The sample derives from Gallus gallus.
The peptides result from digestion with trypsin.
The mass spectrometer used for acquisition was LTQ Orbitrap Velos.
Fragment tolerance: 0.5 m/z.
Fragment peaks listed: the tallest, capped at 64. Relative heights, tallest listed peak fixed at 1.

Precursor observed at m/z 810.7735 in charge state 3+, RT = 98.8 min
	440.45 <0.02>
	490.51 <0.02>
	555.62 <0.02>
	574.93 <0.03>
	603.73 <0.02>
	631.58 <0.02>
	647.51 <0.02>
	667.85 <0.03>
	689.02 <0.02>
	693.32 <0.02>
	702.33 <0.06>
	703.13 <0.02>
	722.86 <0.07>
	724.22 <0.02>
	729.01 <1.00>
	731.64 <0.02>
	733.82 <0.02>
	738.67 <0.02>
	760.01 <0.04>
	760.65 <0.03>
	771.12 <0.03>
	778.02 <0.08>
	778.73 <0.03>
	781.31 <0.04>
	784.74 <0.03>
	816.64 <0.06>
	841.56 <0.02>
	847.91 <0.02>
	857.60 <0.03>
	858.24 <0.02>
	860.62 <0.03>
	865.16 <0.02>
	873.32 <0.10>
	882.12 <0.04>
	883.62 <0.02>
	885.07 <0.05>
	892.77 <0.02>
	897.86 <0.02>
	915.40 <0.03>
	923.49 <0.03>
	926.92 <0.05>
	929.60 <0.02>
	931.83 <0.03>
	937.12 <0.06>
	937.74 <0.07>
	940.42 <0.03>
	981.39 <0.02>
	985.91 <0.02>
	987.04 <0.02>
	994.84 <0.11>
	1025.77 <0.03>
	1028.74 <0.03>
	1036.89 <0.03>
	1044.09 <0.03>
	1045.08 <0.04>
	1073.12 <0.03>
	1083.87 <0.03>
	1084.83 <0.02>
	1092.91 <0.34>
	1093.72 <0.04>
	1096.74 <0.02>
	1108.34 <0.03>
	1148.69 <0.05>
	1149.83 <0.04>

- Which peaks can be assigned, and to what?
  860.62	y8
1148.69	y11 +GC[+57.0215]A
873.32	y17(2+)
994.84	y19(2+) +DK
1092.91	y21(2+) +PV
729.01	y21(3+)
1149.83	y11 isotope

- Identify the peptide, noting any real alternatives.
  1. VFPVDKLLDAAIGC[+57.0215]AEKIAANSK (confident)